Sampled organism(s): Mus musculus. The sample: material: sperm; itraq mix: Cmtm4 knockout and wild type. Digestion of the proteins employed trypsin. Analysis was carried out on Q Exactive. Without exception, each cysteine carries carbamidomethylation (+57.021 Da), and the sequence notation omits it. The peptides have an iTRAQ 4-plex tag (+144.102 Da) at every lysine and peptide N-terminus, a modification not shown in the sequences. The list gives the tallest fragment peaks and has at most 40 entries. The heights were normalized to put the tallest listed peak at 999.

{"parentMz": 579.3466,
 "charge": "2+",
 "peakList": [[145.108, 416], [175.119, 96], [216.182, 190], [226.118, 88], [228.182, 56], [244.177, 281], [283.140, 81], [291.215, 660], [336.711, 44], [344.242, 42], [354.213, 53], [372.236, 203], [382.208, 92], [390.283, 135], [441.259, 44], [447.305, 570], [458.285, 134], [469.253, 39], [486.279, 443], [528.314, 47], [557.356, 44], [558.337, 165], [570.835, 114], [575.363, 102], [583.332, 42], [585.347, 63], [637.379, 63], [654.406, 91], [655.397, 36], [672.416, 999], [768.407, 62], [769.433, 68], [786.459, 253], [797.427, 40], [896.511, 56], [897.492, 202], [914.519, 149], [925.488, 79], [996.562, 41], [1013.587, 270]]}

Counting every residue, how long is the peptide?
Residue count: 8.

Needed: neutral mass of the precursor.
Multiplying (m/z − 1.00728) by 2 gives a neutral mass of 1156.679 Da.

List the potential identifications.
1) VQNPQGVK - 99%

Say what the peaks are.
145.108 (tag ion); 216.182 (a1); 226.118 (int PQ); 244.177 (b1); 283.140 (int PQG); 291.215 (y1); 336.711 (y5 2+); 344.242 (a2); 372.236 (b2); 382.208 (int PQGV); 390.283 (y2); 447.305 (y3); 458.285 (a3); 469.253 (b3-NH3); 486.279 (b3); 557.356 (y4-H2O); 558.337 (y4-NH3); 570.835 (precursor-NH3 2+); 575.363 (y4); 583.332 (b4); 672.416 (y5); 768.407 (b6); 769.433 (y6-NH3); 786.459 (y6); 897.492 (y7-NH3); 914.519 (y7)

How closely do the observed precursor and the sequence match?
The m/z calculates to 579.3477, so the error is -1.9 ppm.